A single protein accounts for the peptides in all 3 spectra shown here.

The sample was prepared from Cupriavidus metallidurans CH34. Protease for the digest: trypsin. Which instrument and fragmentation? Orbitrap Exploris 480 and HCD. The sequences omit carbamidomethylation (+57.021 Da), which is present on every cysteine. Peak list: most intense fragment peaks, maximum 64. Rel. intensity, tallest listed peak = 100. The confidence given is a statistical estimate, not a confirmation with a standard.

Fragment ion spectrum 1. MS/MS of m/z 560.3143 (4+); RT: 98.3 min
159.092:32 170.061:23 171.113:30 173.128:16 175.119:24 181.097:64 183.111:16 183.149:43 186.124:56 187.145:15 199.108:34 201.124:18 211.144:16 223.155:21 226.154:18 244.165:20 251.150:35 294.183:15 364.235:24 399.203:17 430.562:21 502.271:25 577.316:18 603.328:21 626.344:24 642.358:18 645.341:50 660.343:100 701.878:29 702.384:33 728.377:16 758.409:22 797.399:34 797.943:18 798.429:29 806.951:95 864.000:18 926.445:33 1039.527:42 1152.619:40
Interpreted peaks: 171.113 [internal-PT-28], 175.119 [y_1], 181.097 [internal-PT-18], 183.149 [internal-LP-28], 186.124 [internal-GK], 199.108 [internal-PT], 211.144 [internal-LP], 223.155 [internal-LH-28], 226.154 [internal-KP], 251.150 [internal-LH], 364.235 [internal-LLH], 399.203 [y_7(2+)], 430.562 [y_11(3+)], 502.271 [y_4], 603.328 [y_5], 626.344 [b_6], 645.341 [y_11(2+)], 660.343 [y_6], 701.878 [y_12(2+)], 702.384 [y_12(2+)+i], 758.409 [y_13(2+)], 797.399 [y_7], 797.943 [y_14-18(2+)], 798.429 [y_14-17(2+)], 806.951 [y_14(2+)], 926.445 [y_8], 1039.527 [y_9], 1152.619 [y_10]
Best match: EGKPTLPLLHLLEHGTAQQR
Conf.: 0.99
Lower-ranked matches: -

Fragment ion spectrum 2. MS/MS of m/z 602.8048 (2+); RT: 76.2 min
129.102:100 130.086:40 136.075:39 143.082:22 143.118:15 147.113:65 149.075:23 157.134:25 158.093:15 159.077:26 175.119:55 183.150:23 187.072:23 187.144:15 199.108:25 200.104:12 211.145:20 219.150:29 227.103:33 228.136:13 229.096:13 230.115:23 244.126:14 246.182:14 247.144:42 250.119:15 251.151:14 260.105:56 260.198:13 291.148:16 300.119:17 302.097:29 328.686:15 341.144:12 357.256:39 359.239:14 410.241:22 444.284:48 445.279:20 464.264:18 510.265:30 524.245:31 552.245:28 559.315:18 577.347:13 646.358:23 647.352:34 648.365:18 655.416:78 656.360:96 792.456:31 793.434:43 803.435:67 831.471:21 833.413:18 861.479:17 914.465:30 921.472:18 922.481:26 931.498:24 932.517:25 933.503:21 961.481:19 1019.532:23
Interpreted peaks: 129.102 [y_1-18], 130.086 [y_1-17], 143.082 [b_2], 147.113 [y_1], 260.198 [y_2], 300.119 [internal-PDS], 328.686 [y_6(2+)], 357.256 [y_3], 444.284 [y_4], 559.315 [y_5], 656.360 [y_6], 803.435 [y_7], 914.465 [y_8-17], 931.498 [y_8]
Best match: AAMQFPDSPLK
Conf.: 0.99
Lower-ranked matches: -

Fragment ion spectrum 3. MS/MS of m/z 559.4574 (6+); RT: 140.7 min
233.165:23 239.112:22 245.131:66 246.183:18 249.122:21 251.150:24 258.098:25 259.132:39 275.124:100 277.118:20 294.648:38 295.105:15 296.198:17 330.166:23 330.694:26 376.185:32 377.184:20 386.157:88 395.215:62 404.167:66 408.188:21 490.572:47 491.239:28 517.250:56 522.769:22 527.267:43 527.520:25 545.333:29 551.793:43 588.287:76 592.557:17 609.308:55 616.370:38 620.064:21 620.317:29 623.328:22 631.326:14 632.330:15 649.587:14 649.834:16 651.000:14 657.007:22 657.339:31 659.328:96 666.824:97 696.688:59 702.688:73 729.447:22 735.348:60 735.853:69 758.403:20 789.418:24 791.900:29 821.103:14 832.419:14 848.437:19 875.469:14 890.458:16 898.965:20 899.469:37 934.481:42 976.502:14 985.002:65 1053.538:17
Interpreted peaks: 239.112 [internal-HT], 249.122 [internal-EF-28], 251.150 [internal-IH], 259.132 [b_4(2+)], 275.124 [b_2], 277.118 [internal-EF], 294.648 [b_5(2+)], 330.166 [b_6(2+)], 330.694 [y_5(2+)], 376.185 [internal-VEF], 386.157 [b_3-18], 395.215 [y_6(2+)], 404.167 [b_3], 490.572 [y_12(3+)], 517.250 [b_4], 551.793 [y_9(2+)], 588.287 [b_5], 609.308 [y_10(2+)], 623.328 [y_16(3+)], 657.007 [y_17(3+)], 657.339 [y_17(3+)+i], 659.328 [b_6], 666.824 [y_11(2+)], 702.688 [y_18(3+)], 735.348 [y_12(2+)], 735.853 [y_12(2+)+i], 758.403 [b_7], 789.418 [y_6], 791.900 [y_13(2+)], 832.419 [y_21(3+)], 848.437 [y_14(2+)], 890.458 [y_15-17(2+)], 898.965 [y_15(2+)], 899.469 [y_15(2+)+i], 934.481 [y_16(2+)], 976.502 [y_17-17(2+)], 985.002 [y_17(2+)], 1053.538 [y_18(2+)]
Best match: HHELAAVVEFIHTATLLHDDVVDESELRR
Conf.: 0.99
Lower-ranked matches: -

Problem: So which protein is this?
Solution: Octaprenyl diphosphate synthase (ispB, Q1LIP7).

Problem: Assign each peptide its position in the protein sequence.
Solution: HHELAAVVEFIHTATLLHDDVVDESELRR (69-97), EGKPTLPLLHLLEHGTAQQR (236-255), AAMQFPDSPLK (300-310).

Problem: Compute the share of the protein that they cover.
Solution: They cover 60 of 325 residues (18%).